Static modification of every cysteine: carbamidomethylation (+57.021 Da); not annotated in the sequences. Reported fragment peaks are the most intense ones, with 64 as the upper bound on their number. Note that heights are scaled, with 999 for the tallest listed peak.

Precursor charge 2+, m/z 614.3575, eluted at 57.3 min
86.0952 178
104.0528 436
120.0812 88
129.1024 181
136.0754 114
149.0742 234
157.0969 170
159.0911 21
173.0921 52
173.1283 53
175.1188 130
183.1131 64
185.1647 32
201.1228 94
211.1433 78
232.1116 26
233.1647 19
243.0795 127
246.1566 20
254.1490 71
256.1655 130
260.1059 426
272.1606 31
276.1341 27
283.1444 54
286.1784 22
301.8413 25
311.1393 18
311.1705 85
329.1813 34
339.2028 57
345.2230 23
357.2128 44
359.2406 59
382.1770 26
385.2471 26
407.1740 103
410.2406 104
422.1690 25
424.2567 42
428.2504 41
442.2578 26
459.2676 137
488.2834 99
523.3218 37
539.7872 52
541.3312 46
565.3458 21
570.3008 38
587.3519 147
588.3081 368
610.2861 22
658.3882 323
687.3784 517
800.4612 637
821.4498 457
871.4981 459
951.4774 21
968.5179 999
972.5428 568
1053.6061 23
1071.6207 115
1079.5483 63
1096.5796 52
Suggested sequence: GVVTALVENGLR [99%]
Formula: C53H94N16O17 | Monoisotopic mass: 1226.6983 Da | Precursor error: +1.8 ppm | Intensity explained: 50% | Backbone bonds with an ion: 9 of 11 | Source protein: Exosome complex component N-terminal domain-containing protein (SMACR_06183, A0A8S8ZRE4) | Precursor neutral mass: 1226.700 Da | Order not fixed by the main ion series: G1-V2, G10-L11
Assignments: 86.10 = immonium L/I; 129.10 = a2; 157.10 = b2; 173.09 = TA internal; 173.13 = VT-CO internal; 175.12 = y1; 183.11 = VT-H2O internal; 201.12 = VT internal; 254.15 = VTA-H2O internal; 256.17 = b3; 272.16 = VTA internal; 286.18 = TAL internal; 339.20 = b4-H2O; 345.22 = y3; 357.21 = b4; 385.25 = VTAL internal; 410.24 = b5-H2O; 428.25 = b5; 459.27 = y4; 523.32 = b6-H2O; 541.33 = b6; 570.30 = y5-H2O; 588.31 = y5; 687.38 = y6; 800.46 = y7; 871.50 = y8; 972.54 = y9; 1071.62 = y10
Likely also present: MQFYAVEIAR, charge 2, m/z 614.31; its peaks: 246.16 = y2; 260.11 = b2; 359.24 = y3; 407.17 = b3; 488.28 = y4; 587.35 = y5; 658.39 = y6; 821.45 = y7; 968.52 = y8; 1096.58 = y9

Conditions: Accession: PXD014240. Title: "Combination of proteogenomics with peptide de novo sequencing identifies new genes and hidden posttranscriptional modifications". The specimen is from Sordaria macrospora. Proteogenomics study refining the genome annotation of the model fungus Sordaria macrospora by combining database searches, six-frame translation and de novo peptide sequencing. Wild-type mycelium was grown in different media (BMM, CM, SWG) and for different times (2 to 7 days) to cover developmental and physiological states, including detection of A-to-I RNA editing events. Proteins were digested with trypsin.